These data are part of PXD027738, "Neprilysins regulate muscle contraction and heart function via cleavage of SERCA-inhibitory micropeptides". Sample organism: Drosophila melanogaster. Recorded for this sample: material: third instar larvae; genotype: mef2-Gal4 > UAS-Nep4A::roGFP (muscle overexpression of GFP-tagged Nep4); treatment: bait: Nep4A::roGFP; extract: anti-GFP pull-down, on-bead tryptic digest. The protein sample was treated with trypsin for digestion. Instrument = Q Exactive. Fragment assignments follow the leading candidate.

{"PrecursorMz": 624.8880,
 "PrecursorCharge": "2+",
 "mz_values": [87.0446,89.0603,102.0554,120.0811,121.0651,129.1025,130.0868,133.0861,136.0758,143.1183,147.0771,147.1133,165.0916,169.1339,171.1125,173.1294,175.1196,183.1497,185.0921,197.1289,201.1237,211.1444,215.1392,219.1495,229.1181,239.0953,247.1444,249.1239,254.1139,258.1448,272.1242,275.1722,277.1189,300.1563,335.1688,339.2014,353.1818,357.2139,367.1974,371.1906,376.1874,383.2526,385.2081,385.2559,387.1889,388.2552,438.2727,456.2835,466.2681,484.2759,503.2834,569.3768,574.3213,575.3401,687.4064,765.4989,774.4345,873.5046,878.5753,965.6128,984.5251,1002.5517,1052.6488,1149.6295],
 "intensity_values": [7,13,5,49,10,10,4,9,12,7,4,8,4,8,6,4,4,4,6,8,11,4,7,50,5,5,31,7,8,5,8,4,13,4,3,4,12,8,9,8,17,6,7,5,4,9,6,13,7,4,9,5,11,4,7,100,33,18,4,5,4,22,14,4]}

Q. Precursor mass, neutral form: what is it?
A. Take the m/z, subtract 1.00728, multiply what remains by 2, and you get 1247.761 Da.

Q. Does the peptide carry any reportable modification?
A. The answer is no.

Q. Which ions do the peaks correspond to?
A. a2 = 169.1339, y1 = 175.1196, b2 = 197.1289, int. PSS-H2O = 254.1139, int. PSS = 272.1242, b4-H2O = 353.1818, b4 = 371.1906, y7++ = 383.2526, int. PSSI = 385.2081, y3 = 385.2559, a5 = 456.2835, b5-H2O = 466.2681, b5 = 484.2759, y5 = 569.3768, y7 = 765.4989, y8 = 878.5753, y9 = 965.6128, y10 = 1052.6488

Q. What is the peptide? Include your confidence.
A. VPSSIPVAIPLR - 99%

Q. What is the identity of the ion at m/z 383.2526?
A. It is y7++ at m/z 383.2526: the last 7 residues (PVAIPLR), charge 2+.

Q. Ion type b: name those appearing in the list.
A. b2, b4 and b5.